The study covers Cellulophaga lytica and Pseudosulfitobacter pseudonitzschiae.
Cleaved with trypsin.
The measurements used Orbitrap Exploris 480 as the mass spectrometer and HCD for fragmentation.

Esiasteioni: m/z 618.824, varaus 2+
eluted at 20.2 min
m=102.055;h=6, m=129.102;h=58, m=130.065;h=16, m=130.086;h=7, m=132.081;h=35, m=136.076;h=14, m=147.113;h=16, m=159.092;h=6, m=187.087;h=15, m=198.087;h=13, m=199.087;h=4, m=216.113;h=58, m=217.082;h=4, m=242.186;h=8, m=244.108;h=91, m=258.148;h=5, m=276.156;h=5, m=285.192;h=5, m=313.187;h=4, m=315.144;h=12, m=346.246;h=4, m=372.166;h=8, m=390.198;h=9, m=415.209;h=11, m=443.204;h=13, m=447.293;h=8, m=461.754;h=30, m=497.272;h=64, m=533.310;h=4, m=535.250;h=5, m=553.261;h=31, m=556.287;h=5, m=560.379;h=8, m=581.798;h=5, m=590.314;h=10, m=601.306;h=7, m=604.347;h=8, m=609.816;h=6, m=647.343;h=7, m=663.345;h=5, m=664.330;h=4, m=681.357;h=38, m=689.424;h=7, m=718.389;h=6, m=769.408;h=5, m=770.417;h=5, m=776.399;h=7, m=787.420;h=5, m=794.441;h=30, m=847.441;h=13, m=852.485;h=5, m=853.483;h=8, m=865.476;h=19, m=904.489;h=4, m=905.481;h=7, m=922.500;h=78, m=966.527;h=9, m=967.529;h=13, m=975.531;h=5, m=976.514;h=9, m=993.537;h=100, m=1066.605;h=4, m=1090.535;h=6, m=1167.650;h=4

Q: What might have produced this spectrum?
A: GWAGAIKYNEK
Assignment confidence: 99%

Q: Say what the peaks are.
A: 102.055 imm(E), 129.102 y1-H2O, 130.086 y1-NH3, 136.076 imm(Y), 147.113 y1, 159.092 imm(W), 216.113 a2, 244.108 b2, 258.148 y2-H2O, 276.156 y2, 313.187 internal-AGAI, 315.144 b3, 372.166 b4, 390.198 y3, 415.209 a5, 443.204 b5, 461.754 y8++, 497.272 y9++, 535.250 y4-H2O, 553.261 y4, 556.287 b6, 581.798 y10-NH3++, 590.314 y10++, 609.816 parent-H2O++, 663.345 y5-H2O, 664.330 y5-NH3, 681.357 y5, 794.441 y6, 847.441 b8, 865.476 y7, 904.489 y8-H2O, 905.481 y8-NH3, 922.500 y8, 975.531 y9-H2O, 976.514 y9-NH3, 993.537 y9, 1090.535 b10
Looks chimeric with: LKTDVETVNYEITAKK, charge 3, m/z 618.01; its peaks: 242.186 b2, 346.246 y3, 447.293 y4, 560.379 y5, 689.424 y6, 787.420 b7, 852.485 y7, 966.527 y8